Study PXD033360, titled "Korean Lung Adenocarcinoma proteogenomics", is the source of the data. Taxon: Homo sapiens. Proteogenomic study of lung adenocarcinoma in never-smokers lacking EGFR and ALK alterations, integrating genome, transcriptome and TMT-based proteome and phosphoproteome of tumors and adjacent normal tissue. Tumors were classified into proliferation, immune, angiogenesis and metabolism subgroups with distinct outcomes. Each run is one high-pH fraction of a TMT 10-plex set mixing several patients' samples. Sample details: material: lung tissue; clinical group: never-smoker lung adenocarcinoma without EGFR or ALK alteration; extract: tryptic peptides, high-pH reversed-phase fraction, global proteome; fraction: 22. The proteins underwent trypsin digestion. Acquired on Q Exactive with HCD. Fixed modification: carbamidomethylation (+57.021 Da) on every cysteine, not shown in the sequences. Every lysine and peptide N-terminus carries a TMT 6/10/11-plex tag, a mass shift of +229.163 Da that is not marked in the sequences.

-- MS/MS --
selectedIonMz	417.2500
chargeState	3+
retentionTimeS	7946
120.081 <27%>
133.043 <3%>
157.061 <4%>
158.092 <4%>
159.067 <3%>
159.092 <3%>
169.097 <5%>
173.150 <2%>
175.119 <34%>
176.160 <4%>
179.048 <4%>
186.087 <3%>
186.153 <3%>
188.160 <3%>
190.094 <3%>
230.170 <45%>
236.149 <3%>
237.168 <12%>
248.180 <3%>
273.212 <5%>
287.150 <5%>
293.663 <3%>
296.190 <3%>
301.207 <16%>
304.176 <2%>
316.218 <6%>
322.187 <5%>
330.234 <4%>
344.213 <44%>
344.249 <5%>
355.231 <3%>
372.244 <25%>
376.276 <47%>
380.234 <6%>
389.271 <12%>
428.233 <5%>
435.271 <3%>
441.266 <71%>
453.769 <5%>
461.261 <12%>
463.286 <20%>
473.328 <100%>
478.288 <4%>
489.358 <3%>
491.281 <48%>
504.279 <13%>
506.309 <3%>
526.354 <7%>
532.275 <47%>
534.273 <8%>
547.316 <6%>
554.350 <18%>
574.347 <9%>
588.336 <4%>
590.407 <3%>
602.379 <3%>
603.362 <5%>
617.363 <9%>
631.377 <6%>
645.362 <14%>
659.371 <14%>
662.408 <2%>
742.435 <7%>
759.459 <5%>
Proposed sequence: NFPAIFRR
Probability correct: 0.98
Molecular formula: C56[13C]4H93N16[15N]O12
Calculated monoisotopic mass: 1248.7294 Da
Precursor error: -1.0 ppm
Neutral mass: 1248.728 Da
Residues whose order the peaks leave open: F6-R7
Annotated peaks: 175.119 -> y1; 478.288 -> y3; 296.190 -> y4++; 662.408 -> y5; 759.459 -> y6; 380.234 -> y6++; 453.769 -> y7++; 344.213 -> b1; 491.281 -> b2; 588.336 -> b3; 659.371 -> b4; 158.092 -> y1-NH3; 461.261 -> y3-NH3; 574.347 -> y4-NH3; 742.435 -> y6-NH3; 316.218 -> a1; 463.286 -> a2; 631.377 -> a4; 120.081 -> imm F; 230.170 -> tag ion